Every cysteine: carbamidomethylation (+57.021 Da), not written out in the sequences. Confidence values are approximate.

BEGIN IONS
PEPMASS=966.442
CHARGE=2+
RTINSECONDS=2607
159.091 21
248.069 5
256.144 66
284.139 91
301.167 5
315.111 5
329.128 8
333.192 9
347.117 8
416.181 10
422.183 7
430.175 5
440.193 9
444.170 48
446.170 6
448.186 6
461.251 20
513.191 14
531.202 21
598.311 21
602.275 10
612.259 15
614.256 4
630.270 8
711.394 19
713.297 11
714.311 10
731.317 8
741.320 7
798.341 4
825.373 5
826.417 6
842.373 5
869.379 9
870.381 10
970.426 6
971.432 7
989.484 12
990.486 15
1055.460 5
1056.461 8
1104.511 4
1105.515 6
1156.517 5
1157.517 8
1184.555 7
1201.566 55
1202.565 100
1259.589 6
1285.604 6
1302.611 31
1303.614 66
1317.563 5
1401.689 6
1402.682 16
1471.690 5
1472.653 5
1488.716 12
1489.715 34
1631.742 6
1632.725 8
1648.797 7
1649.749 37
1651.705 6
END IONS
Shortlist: {"PWCSVTPDYDLHGAWK": "99%"}
Mods: only the fixed ones | Formula: C89H122N22O25S | Calculated monoisotopic mass: 1930.8672 Da | Intensity explained: 54% | Bonds covered: 12 of 15 | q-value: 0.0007 | Measured neutral mass: 1930.869 Da | Specificity: one end was not made by the enzyme
Peak assignments: 159.091 imm. W; 248.069 internal CS; 256.144 a2; 284.139 b2; 333.192 y2; 347.117 internal WC; 444.170 b3; 448.186 internal CSVT; 461.251 y4; 513.191 b4-H2O; 531.202 b4; 598.311 y5; 602.275 a5; 612.259 b5-H2O; 630.270 b5; 711.394 y6; 731.317 b6; 741.320 internal PDYDLH; 826.417 y7; 989.484 y8; 990.486 y8 isotope; 1104.511 y9; 1201.566 y10; 1302.611 y11; 1401.689 y12; 1471.690 y13-NH3; 1488.716 y13

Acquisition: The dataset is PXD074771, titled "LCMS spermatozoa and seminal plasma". Sample species: Equus caballus. Conditions of this sample: material: spermatozoa (semen pellet). Peptides were produced with trypsin as the protease. The fragmentation method was HCD, and the measurements were made on Q Exactive HF.